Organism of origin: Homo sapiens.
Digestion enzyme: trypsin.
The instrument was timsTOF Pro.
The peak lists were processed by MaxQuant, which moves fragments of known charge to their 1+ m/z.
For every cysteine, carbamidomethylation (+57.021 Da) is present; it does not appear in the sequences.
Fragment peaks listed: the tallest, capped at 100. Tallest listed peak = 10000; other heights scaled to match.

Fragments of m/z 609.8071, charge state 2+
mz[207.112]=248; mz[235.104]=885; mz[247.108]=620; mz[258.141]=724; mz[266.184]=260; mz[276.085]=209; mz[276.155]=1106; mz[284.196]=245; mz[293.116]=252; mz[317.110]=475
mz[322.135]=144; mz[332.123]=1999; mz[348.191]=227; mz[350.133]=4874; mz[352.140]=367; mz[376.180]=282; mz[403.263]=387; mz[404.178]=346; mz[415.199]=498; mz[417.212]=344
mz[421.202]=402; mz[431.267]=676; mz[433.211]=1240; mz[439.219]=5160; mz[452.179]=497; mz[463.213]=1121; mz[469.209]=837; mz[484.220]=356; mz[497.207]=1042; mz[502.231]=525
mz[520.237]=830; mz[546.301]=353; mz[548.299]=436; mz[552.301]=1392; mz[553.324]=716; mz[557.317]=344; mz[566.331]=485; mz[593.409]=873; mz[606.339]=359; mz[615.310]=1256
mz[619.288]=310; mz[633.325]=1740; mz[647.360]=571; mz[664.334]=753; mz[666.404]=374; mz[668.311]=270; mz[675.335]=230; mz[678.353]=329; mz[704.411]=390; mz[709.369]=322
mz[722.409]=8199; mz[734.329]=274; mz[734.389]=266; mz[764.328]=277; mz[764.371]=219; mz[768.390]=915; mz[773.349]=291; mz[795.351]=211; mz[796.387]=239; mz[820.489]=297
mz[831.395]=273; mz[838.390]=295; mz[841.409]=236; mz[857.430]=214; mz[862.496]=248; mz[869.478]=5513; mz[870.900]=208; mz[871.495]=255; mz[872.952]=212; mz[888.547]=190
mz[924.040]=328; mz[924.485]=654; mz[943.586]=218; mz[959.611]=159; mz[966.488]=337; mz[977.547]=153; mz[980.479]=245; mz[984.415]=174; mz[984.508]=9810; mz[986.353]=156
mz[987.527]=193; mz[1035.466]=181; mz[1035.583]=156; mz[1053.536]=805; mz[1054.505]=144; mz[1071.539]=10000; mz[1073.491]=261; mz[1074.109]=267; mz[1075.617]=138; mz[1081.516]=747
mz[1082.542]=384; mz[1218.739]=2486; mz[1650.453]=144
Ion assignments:
207.112 a(2)
235.104 b(2)
258.141 y(2)-18
276.155 y(2)
284.196 int. LGL
293.116 int. YE
322.135 a(3)
332.123 b(3)-18
350.133 b(3)
421.202 y(3)-18
431.267 int. FLGL
433.211 int. DFLG
439.219 y(3)
469.209 a(4)
497.207 b(4)
552.301 y(4)
722.409 y(6)
869.478 y(7)
966.488 y(8)-18
984.508 y(8)
1053.536 y(9)-18
1054.505 b(9)-18
1071.539 y(9)
Best candidate: FSDFLGLYEK (confidence 0.99)
Mods: none
Theoretical neutral mass: 1217.5968 Da
Source protein: Sorting nexin-1 (SNX1, Q13596)
Position in protein: 187-196
Protein's organism: Homo sapiens